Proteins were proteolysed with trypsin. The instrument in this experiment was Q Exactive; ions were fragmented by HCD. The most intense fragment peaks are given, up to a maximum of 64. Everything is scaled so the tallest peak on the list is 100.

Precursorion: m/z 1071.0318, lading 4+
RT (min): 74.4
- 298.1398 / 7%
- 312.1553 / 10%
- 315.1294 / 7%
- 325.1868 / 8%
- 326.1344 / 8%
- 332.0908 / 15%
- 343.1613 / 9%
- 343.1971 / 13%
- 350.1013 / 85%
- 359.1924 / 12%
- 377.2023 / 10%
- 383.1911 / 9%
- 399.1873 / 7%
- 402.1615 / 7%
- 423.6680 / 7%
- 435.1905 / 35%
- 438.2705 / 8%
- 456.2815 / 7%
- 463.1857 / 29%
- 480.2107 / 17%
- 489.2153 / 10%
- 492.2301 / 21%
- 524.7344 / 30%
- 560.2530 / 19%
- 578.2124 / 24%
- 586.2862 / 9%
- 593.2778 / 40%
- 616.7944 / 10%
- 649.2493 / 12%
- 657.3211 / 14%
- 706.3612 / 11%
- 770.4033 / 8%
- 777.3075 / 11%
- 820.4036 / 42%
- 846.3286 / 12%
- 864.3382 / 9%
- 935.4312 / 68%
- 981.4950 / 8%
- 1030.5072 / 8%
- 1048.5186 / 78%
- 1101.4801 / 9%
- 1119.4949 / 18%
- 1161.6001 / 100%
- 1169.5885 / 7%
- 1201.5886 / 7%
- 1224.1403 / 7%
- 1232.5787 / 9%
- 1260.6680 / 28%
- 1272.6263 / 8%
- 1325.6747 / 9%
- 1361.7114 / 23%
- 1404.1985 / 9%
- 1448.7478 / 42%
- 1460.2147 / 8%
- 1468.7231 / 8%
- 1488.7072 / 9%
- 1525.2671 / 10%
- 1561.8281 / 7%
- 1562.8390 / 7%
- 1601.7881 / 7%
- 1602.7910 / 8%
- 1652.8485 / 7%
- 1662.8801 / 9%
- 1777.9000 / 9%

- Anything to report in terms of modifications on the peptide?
  Reportable modification: yes; oxidation on M1.

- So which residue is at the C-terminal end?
  K = lysine.

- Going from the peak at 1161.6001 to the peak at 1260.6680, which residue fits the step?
  Here the gap is 99.0679, a match for valine (V) with its residue mass of 99.0684.

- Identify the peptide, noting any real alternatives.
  {"M[+15.9949]SDIDAQSLAAIIESASDGKTHFVDTLSTVILDNITDETK": "99%"}

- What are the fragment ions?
  int(DAQ) = 315.1294; b3-H2O = 332.0908; int(LDN) = 343.1613; int(SLAA) = 343.1971; b3 = 350.1013; y3-H2O = 359.1924; y3 = 377.2023; b4-CH4SO = 399.1873; int(DAQS) = 402.1615; a4 = 435.1905; b4 = 463.1857; y4 = 492.2301; b5 = 578.2124; y5 = 593.2778; b6 = 649.2493; y6 = 706.3612; b7 = 777.3075; y7 = 820.4036; b8-H2O = 846.3286; b8 = 864.3382; y8 = 935.4312; y9-H2O = 1030.5072; y9 = 1048.5186; b11-H2O = 1101.4801; b11 = 1119.4949; y10 = 1161.6001; y22++ = 1224.1403; b12 = 1232.5787; y11 = 1260.6680; y12 = 1361.7114; y26++ = 1404.1985; y13 = 1448.7478; y27-NH3++ = 1460.2147; y27++ = 1468.7231; y28++ = 1525.2671; y14 = 1561.8281; y14 13C = 1562.8390; y31++ = 1652.8485; y15 = 1662.8801; y16 = 1777.9000

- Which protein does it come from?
  PEP-utilising enzyme (VSAL_I1726, B6EN01), residues 53 to 92.

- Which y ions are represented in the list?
  y3, y4, y5, y6, y7, y8, y9, y10, y11, y12, y13, y14, y15, y16, y22, y26, y27, y28 and y31.